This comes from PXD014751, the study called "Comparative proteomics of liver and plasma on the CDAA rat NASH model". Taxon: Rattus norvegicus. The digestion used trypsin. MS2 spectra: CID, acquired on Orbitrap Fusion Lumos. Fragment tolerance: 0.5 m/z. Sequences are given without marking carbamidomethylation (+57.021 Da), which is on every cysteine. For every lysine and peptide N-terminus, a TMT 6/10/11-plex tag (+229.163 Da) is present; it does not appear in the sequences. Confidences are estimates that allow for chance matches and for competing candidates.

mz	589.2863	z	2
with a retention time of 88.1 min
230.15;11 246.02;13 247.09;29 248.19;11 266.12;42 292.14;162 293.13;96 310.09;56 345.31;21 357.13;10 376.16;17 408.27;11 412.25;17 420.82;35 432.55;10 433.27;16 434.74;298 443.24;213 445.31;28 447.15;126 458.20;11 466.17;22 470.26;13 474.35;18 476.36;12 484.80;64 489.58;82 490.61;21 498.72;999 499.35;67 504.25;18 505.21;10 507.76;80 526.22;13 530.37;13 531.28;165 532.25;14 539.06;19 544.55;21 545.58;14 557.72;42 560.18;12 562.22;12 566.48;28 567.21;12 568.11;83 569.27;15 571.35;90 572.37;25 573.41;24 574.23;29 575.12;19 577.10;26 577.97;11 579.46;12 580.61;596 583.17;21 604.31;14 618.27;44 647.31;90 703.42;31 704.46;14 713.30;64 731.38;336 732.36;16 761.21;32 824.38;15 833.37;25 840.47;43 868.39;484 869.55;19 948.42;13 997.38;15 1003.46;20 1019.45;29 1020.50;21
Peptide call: DADSIHQY
Match confidence: confident, 99%
Modifications: only the fixed ones
Theoretical neutral mass: 1176.5614 Da
Mass error: -2.9 ppm
Backbone bonds with an ion: 6 of 7
Protein's organism: Rattus norvegicus
Precursor neutral mass: 1176.558 Da
Residues whose order the peaks leave open: A2-D3
Peak labels:
mz,ion
292.14,y2-H2O
310.09,y2
345.31,b1
434.74,b6^2
447.15,y3
498.72,b7^2
531.28,b3
532.25,b3+i
580.61,p-H2O^2
618.27,b4
647.31,y5
703.42,a5
713.30,b5-H2O
731.38,b5
732.36,b5+i
833.37,y7
840.47,a6
868.39,b6
869.55,b6+i